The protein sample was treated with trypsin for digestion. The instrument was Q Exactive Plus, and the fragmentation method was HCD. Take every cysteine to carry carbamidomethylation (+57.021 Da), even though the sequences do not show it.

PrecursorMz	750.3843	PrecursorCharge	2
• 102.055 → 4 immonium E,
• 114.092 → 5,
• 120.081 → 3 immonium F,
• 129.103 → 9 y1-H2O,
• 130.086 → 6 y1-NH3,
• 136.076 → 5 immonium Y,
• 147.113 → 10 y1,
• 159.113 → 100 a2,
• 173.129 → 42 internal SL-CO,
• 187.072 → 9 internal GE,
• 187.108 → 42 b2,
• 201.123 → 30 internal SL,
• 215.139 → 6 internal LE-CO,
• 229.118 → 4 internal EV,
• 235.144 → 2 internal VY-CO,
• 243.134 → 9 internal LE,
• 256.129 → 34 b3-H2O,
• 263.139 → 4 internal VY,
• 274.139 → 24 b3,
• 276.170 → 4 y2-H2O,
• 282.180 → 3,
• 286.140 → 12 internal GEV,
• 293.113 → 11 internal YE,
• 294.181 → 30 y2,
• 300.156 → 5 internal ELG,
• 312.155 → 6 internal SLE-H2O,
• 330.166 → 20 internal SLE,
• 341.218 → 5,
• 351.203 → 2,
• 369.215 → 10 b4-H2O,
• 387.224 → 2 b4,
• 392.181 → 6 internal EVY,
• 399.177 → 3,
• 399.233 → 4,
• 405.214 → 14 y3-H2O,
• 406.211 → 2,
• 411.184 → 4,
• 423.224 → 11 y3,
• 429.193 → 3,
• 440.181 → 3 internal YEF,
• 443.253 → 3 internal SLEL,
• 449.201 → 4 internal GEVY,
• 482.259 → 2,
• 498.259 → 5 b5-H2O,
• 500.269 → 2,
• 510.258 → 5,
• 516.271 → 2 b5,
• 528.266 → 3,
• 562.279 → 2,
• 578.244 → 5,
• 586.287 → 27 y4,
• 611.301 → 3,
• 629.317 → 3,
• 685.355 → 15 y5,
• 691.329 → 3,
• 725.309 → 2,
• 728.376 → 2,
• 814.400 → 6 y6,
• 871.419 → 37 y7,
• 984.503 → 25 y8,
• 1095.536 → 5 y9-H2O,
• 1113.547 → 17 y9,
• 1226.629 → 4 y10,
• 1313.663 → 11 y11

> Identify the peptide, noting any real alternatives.
SVSLELGEVYEFK [99%]